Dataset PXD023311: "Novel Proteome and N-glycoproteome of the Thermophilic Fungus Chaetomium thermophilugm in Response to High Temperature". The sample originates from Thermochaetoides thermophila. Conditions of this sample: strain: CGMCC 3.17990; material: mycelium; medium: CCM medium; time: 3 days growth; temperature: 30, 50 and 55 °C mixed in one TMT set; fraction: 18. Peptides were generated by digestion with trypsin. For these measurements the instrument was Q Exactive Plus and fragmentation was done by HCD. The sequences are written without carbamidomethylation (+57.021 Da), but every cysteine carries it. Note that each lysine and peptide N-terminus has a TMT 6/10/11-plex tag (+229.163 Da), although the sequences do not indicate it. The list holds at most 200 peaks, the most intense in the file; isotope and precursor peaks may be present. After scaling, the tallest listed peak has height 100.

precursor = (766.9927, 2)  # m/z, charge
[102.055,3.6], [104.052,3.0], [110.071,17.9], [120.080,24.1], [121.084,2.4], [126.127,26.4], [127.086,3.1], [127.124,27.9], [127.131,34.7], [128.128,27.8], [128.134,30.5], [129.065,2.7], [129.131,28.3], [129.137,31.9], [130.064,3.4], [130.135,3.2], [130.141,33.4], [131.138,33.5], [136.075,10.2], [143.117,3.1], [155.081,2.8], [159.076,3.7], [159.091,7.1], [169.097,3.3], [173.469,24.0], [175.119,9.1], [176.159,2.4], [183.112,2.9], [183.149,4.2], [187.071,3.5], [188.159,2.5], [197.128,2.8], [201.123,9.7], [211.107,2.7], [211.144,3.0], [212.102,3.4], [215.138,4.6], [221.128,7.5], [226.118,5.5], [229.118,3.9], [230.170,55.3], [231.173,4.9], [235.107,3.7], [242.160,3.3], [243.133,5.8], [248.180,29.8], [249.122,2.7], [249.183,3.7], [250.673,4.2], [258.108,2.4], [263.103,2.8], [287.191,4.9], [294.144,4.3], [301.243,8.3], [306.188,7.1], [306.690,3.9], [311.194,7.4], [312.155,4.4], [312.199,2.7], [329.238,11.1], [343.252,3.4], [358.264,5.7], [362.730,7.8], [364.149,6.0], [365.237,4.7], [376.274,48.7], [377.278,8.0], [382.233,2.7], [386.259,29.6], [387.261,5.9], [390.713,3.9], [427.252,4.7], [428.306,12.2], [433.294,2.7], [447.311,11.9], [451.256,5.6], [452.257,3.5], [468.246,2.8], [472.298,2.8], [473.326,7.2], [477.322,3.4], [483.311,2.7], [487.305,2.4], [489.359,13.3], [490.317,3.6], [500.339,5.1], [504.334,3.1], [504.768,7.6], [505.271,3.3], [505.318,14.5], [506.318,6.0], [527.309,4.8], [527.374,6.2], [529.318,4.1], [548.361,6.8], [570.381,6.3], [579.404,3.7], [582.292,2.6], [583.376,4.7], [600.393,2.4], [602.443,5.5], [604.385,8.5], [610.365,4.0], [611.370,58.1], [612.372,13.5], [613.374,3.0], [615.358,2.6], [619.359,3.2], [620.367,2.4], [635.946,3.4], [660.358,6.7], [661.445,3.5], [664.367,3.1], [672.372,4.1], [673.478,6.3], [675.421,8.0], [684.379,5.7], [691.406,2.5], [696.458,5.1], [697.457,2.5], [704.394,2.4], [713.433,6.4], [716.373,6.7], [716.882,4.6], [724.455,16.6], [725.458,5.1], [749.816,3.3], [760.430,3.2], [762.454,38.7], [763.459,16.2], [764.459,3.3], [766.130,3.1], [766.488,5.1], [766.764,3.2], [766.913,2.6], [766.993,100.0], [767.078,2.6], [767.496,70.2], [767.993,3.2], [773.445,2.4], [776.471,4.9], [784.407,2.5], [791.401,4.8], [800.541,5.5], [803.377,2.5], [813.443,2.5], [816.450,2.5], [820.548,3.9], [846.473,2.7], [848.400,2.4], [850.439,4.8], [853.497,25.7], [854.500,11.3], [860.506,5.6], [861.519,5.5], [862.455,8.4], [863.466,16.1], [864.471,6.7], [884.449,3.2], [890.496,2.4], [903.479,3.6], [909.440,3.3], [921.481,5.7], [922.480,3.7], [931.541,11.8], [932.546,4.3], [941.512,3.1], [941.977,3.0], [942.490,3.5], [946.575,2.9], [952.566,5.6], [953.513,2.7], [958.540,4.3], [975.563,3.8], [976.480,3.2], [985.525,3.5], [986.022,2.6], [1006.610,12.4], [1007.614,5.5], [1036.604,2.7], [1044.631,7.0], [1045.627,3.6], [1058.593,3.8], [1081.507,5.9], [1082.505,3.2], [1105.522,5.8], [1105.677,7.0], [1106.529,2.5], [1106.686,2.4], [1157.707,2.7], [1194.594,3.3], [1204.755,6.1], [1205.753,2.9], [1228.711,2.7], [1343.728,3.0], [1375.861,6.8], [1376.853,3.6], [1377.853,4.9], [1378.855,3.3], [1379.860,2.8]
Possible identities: {"VVVGEFAIIK": 0.99}
Modified residues: only the fixed ones; Chemical formula: C68[13C]8H127N13[15N]2O17; Monoisotopic mass: 1531.9743 Da; Explained intensity: 45%; Bonds covered: 8 of 9; Species: Chaetomium thermophilum
Peak labels: imm. E = 102.055 | imm. F = 120.080 | imm. F+i = 121.084 | reporter ion = 126.127 | reporter ion = 127.124 | reporter ion = 127.131 | reporter ion = 128.128 | reporter ion = 128.134 | reporter ion = 129.131 | reporter ion = 129.137 | reporter ion = 130.135 | reporter ion = 130.141 | reporter ion = 131.138 | intact tag = 230.170 | intact tag+i = 231.173 | a1 = 301.243 | b1 = 329.238 | y1-H2O = 358.264 | y1 = 376.274 | y1+i = 377.278 | b2 = 428.306 | y2 = 489.359 | b3 = 527.374 | y3 = 602.443 | y4 = 673.478 | b5 = 713.433 | precursor²⁺ = 766.993 | precursor²⁺+i = 767.496 | precursor²⁺+2i = 767.993 | y5 = 820.548 | b6 = 860.506 | b7 = 931.541 | b7+i = 932.546 | y7 = 1006.610 | y7+i = 1007.614 | b8 = 1044.631 | b8+i = 1045.627 | y8 = 1105.677 | y8+i = 1106.686 | b9 = 1157.707 | y9 = 1204.755 | y9+i = 1205.753